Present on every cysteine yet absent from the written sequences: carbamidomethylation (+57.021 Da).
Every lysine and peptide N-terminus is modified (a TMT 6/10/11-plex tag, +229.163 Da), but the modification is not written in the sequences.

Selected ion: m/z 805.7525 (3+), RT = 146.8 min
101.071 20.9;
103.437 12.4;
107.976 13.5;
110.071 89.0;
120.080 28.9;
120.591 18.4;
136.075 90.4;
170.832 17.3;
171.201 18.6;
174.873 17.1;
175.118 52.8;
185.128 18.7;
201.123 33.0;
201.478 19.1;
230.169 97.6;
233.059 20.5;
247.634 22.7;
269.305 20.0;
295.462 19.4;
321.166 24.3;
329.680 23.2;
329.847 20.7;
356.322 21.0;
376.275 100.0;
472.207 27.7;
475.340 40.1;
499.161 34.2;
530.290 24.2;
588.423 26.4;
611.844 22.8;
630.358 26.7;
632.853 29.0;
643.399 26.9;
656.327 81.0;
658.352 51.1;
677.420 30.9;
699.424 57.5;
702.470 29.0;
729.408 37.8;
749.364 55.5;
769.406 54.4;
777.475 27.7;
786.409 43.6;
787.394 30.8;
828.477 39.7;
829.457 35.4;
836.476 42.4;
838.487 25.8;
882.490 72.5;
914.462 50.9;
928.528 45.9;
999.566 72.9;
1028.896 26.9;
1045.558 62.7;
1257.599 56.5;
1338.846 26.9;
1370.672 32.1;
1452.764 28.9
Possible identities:
- WNQQQLDDLYLIAICHR (confidence 99%)
Formula: C105[13C]4H168N29[15N]O30S | Calculated monoisotopic mass: 2414.2368 Da | Mass error: -0.5 ppm | Cleavages seen: 11 of 16 | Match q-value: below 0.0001 | Source protein: m7GpppX diphosphatase (ST3GAL4, A0ABI7Z2D5) | Protein positions: 208-224 | Organism: Felis catus | Measured neutral mass: 2414.236 Da
Labelled peaks:
101.07 → immonium Q
110.07 → immonium H
136.08 → immonium Y
175.12 → y1
230.17 → intact tag
472.21 → y3
530.29 → b2
630.36 → a3
656.33 → y5
658.35 → b3
769.41 → y6
786.41 → b4
882.49 → y7
914.46 → b5
1045.56 → y8
1257.60 → b8
1370.67 → b9

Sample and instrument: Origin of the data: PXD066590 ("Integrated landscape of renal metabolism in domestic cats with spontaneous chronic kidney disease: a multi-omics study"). The sample derives from Felis catus. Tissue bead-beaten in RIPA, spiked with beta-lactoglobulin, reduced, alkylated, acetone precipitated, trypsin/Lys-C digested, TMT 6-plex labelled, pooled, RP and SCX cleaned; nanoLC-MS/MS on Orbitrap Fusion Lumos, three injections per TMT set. Sample conditions: material: kidney cortex. Proteolysis: trypsin. The mass spectrometer used for acquisition was Orbitrap Fusion Lumos.